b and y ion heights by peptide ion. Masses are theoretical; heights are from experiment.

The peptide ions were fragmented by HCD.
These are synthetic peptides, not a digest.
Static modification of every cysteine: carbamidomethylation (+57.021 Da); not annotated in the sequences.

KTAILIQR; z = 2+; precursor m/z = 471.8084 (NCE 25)
175.119;60 = y1
230.150;120 = b2
301.187;40 = b3
303.178;40 = y2
414.271;70 = b4
416.262;150 = y3
527.355;50 = b5
529.346;300 = y4
640.439;20 = b6
642.430;200 = y5
713.467;710 = y6
768.498;20 = b7
814.515;1000 = y7

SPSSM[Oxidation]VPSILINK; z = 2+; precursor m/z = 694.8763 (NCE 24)
147.113;80 = y1
185.092;180 = b2
261.156;380 = y2
272.124;100 = b3
359.156;70 = b4
374.240;190 = y3
487.324;200 = y4
506.192;170 = b5
515.802;20 = y9^2
559.318;30 = y10^2
600.408;30 = y5
602.834;60 = y11^2
605.260;510 = b6
651.360;340 = y12^2
687.440;30 = y6
702.313;10 = b7
784.493;1000 = y7
789.345;20 = b8
883.561;250 = y8
902.429;90 = b9
1015.513;110 = b10
1030.597;110 = y9
1117.629;140 = y10
1128.597;120 = b11
1204.661;160 = y11
1242.640;20 = b12

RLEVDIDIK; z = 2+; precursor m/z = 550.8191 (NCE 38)
147.113;440 = y1
260.197;350 = y2
270.192;20 = b2
375.224;40 = y3
399.235;90 = b3
488.308;30 = y4
498.303;70 = b4
613.330;700 = b5
726.414;90 = b6
841.441;1000 = b7
954.525;30 = b8

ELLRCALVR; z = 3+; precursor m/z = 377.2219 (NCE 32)
175.119;640 = y1
194.139;20 = y3^2
243.134;20 = b2
274.187;600 = y2
387.271;690 = y3
387.724;1000 = y6^2
444.266;980 = y7^2
458.309;240 = y4
500.808;140 = y8^2
618.339;290 = y5

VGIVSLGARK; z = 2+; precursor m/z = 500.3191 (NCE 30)
147.113;120 = y1
157.097;60 = b2
270.181;430 = b3
316.198;50 = y6^2
365.732;220 = y7^2
369.250;60 = b4
374.251;20 = y3
422.274;160 = y8^2
431.272;300 = y4
450.785;310 = y9^2
456.282;30 = b5
544.357;220 = y5
631.389;1000 = y6
730.457;660 = y7
843.541;50 = y8
900.562;170 = y9

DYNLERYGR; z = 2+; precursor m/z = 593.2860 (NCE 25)
175.119;40 = y1
232.140;20 = y2
276.156;90 = y4^2
279.098;30 = b2
393.140;50 = b3
395.204;30 = y3
397.219;10 = y6^2
454.241;30 = y7^2
506.225;20 = b4
535.773;1000 = y8^2
551.305;50 = y4
635.267;10 = b5
791.368;20 = b6
1011.453;30 = b8

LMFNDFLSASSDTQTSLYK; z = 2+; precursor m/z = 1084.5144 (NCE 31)
147.113;120 = y1
245.132;490 = b2
310.176;240 = y2
392.200;90 = b3
423.260;80 = y3
510.292;270 = y4
611.340;320 = y5
621.270;200 = b5
739.398;120 = y6
768.339;90 = b6
840.446;340 = y7
881.423;60 = b7
955.473;110 = y8
1039.492;50 = b9
1042.505;240 = y9
1129.537;590 = y10
1200.574;520 = y11
1287.606;1000 = y12
1400.690;540 = y13
1547.759;150 = y14
1662.786;110 = y15
1776.829;50 = y16

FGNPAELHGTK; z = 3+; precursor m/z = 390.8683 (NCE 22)
147.113;20 = y1
205.097;160 = b2
221.624;20 = y4^2
278.166;30 = y5^2
305.182;50 = y3
319.140;100 = b3
378.206;40 = y7^2
416.193;20 = b4
426.732;1000 = y8^2
442.241;50 = y4
483.754;200 = y9^2
512.265;280 = y10^2
555.325;40 = y5
616.273;10 = b6
684.367;80 = y6
755.405;60 = y7
852.457;60 = y8